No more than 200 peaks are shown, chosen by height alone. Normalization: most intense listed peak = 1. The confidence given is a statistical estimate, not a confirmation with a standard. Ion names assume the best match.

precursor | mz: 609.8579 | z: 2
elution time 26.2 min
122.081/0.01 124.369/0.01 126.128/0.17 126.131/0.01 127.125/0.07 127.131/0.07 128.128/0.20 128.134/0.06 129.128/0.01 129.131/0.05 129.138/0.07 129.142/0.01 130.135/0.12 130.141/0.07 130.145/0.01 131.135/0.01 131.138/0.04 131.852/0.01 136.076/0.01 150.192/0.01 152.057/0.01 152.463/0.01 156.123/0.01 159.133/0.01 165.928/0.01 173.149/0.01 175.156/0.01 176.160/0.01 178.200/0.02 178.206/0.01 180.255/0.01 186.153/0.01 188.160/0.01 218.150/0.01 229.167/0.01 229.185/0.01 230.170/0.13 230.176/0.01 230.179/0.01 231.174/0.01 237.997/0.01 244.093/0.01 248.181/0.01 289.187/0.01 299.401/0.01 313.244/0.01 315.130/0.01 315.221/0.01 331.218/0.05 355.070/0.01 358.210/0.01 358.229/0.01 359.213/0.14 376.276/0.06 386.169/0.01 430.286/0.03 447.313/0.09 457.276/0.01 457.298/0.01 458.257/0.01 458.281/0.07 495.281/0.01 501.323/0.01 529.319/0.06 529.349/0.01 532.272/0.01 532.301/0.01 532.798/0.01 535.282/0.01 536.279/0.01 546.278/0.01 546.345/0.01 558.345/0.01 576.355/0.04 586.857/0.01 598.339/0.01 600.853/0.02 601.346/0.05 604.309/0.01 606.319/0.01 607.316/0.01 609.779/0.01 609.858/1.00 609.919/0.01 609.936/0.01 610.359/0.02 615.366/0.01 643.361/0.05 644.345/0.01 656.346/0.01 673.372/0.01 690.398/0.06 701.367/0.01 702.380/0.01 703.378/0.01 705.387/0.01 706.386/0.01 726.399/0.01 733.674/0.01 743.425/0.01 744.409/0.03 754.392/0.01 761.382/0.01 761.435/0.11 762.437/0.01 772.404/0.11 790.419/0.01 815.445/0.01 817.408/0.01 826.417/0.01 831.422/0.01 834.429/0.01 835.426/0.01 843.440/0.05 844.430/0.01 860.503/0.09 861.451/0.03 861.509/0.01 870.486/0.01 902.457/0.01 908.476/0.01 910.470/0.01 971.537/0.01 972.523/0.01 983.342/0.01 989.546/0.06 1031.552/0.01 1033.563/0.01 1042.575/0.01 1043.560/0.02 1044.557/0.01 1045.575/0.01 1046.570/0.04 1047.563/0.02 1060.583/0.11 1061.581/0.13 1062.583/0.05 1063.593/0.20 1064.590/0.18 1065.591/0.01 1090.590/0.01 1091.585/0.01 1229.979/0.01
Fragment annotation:
m/z 376.276: y1
m/z 447.313: y2
m/z 576.355: y3
m/z 690.398: y4
m/z 761.435: y5
m/z 860.503: y6
m/z 359.213: b1
m/z 458.281: b2
m/z 529.319: b3
m/z 643.361: b4
m/z 772.404: b5
m/z 843.440: b6
m/z 558.345: y3-H2O
m/z 673.372: y4-NH3
m/z 743.425: y5-H2O
m/z 744.409: y5-NH3
m/z 754.392: b5-H2O
m/z 826.417: b6-NH3
m/z 331.218: a1
m/z 430.286: a2
m/z 501.323: a3
m/z 615.366: a4
m/z 815.445: a6
m/z 600.853: p-H2O^2+
m/z 601.346: p-NH3^2+
m/z 609.858: p^2+
m/z 244.093: internal NE
m/z 315.130: internal ANE
m/z 386.169: internal ANEA
m/z 230.170: whole tag
m/z 126.128: reporter ion
m/z 126.131: reporter ion
m/z 127.125: reporter ion
m/z 127.131: reporter ion
m/z 128.128: reporter ion
m/z 128.134: reporter ion
m/z 129.128: reporter ion
m/z 129.131: reporter ion
m/z 129.138: reporter ion
m/z 129.142: reporter ion
m/z 130.135: reporter ion
m/z 130.141: reporter ion
m/z 130.145: reporter ion
m/z 131.135: reporter ion
m/z 131.138: reporter ion
m/z 231.174: whole tag 13C
m/z 610.359: p^2+ 13C
m/z 762.437: y5 13C
m/z 861.509: y6 13C
ID: (+229.16)-EVANEAK(+229.16), probability 0.99
Molecular formula: C47[13C]8H93N11[15N]2O17
Bonds covered: 6 of 6
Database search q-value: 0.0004
Protein match: Polymeric immunoglobulin receptor (Pigr, O70570)
Position in protein: 262-268
Neutral mass: 1217.701 Da

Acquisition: The sample derives from Mus musculus. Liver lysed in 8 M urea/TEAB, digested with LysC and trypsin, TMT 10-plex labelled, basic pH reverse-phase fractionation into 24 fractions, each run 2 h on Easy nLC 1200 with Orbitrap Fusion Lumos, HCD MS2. Sample details: run type: fraction series; material: liver; genotype: Hlcs floxed; time: 24 h fasted; tmt mix: eGFP-injected control and iCre-injected Hlcs liver knockout; fraction: 20. Protein cleavage by trypsin. MS instrument: Orbitrap Fusion Lumos | fragmentation: HCD.